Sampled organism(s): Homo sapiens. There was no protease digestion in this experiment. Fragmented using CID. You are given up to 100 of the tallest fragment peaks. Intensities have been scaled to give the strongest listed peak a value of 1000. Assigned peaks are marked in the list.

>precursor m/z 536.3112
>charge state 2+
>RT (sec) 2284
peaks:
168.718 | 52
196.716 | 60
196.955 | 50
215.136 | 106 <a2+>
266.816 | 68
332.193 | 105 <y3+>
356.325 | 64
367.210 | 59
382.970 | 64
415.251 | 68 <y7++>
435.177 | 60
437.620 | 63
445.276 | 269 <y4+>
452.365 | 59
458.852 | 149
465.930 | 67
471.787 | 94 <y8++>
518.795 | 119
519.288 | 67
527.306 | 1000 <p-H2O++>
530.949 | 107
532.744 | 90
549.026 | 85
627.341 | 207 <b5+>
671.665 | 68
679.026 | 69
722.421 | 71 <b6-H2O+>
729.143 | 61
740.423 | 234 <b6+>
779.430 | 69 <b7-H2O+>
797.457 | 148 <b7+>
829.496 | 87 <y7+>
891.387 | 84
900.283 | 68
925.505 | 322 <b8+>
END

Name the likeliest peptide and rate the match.
EIVREIGQK
Confidence in the match: 99%